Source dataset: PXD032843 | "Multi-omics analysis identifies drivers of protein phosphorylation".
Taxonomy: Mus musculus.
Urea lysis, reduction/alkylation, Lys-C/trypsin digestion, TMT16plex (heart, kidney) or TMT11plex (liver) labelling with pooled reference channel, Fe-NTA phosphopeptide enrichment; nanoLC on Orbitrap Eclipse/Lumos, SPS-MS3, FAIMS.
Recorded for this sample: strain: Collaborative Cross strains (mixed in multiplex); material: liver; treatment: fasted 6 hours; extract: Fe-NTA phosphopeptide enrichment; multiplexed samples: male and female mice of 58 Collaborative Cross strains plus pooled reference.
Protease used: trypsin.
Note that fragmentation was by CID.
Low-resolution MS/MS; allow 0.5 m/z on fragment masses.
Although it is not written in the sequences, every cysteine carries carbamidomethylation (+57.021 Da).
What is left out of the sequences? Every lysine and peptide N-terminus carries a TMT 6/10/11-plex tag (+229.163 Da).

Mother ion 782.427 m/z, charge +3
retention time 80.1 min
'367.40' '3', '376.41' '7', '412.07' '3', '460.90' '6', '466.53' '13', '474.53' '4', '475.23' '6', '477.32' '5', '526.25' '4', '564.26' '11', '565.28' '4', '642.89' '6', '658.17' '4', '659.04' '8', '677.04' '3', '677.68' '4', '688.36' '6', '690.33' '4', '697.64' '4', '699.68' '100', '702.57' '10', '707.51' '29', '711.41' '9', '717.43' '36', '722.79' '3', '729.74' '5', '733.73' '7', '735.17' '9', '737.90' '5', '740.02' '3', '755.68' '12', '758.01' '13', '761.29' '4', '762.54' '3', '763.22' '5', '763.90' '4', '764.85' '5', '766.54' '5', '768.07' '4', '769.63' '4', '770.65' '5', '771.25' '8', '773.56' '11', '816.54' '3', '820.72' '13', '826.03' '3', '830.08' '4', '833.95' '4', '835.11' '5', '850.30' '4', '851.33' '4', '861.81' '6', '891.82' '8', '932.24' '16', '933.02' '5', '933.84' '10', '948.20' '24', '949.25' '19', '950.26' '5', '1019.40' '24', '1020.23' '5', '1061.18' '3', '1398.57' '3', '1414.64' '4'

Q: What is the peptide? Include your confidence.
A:
* RAS[Phospho]GPGIPPAAEPSALSTK (very strong, 99%)

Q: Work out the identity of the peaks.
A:
m/z 477.32: y2
m/z 526.25: b3-H3PO4
m/z 564.26: y3
m/z 565.28: y3 iso1
m/z 658.17: b12-H3PO4^2
m/z 699.68: y12^2
m/z 707.51: b12^2
m/z 755.68: b13^2 or y13^2
m/z 761.29: b5-NH3
m/z 850.30: b7-H3PO4
m/z 932.24: y7
m/z 948.20: b7

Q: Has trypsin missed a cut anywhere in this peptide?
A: 1, after R1.